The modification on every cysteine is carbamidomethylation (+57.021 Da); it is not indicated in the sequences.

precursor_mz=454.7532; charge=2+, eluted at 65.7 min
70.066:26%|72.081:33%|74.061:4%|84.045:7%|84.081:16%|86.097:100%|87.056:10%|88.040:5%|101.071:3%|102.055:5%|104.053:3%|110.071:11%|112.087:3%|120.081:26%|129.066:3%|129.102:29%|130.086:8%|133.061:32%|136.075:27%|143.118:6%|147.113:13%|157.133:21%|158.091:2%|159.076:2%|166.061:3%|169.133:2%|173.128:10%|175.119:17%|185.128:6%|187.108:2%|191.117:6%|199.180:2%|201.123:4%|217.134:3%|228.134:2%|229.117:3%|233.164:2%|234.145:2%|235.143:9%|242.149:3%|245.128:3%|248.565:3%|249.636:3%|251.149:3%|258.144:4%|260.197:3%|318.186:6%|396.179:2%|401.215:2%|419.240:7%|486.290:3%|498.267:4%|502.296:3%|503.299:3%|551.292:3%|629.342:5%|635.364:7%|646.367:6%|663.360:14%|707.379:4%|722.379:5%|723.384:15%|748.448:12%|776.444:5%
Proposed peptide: YVRPFLN
How sure: 85%
Modifications: none
Formula: C44H65N11O10
Calculated monoisotopic mass: 907.4916 Da
Error: +0.3 ppm
Share of listed intensity explained: 55%
Bonds covered: 4 of 6
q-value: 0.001
Protein: 26S proteasome non-ATPase regulatory subunit 11 (Psmd11, Q8BG32)
Specificity: one end was not made by the enzyme
Order not shown by the fragments: Y1-V2, P4-F5
Ions assigned: {"immonium P": 70.066, "immonium V": 72.081, "immonium L/I": 86.097, "immonium N": 87.056, "immonium R-NH3": 112.087, "immonium F": 120.081, "y1+": 133.061, "immonium Y": 136.075, "y2-H2O+": 228.134, "y2-NH3+": 229.117, "a2+": 235.143, "b2-H2O+": 245.128, "b3+": 419.240, "y5-NH3+": 629.342, "a5+": 635.364, "y5+": 646.367, "b5+": 663.360, "a6+": 748.448, "b6+": 776.444}

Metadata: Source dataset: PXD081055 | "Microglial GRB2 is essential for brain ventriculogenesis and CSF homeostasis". The sample was sourced from Mus musculus. The study asks how loss of the adaptor protein GRB2 in microglia affects brain development and cerebrospinal fluid homeostasis. Whole brains from control (Grb2 fl/fl) mice and hydrocephalic mice with microglia-specific Grb2 deletion (Cx3cr1-Cre Grb2 fl/fl) were compared by label-free proteomics. Recorded for this sample: material: whole brain; genotype: wild type (Grb2 fl/fl control). The proteins had been digested by trypsin. MS2 spectra: HCD, acquired on Q Exactive Plus.